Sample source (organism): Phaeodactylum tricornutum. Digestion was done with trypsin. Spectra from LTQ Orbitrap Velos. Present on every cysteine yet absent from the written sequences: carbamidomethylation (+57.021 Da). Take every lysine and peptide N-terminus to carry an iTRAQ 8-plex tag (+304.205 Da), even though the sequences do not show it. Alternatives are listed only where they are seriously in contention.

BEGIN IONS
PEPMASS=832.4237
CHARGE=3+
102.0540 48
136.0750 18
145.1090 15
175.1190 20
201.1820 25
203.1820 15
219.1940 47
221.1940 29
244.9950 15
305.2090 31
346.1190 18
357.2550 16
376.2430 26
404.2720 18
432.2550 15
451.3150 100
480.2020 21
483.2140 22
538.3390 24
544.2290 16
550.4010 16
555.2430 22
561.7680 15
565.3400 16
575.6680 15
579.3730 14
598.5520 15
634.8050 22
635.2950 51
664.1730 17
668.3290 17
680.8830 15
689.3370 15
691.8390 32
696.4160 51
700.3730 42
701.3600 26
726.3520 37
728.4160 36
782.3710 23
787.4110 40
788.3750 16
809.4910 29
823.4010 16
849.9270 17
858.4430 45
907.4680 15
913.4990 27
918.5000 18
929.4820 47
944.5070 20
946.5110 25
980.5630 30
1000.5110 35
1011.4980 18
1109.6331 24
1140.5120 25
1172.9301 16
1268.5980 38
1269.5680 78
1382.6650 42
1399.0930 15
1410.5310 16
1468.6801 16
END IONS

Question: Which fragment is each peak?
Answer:
* 175.12 = y1
* 700.37 = y7
* 787.41 = y8
* 858.44 = y9
* 929.48 = y10
* 1000.51 = y11
* 726.35 = b3
* 823.40 = b4
* 1011.50 = b6
* 1269.57 = b8
* 1382.67 = b9
* 544.23 = internal PTSEE
* 102.05 = imm(E)
* 136.08 = imm(Y)

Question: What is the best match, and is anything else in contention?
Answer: YQ[+0.9840]EPTSEELLAAASGGPSVQR
Match probability: 95%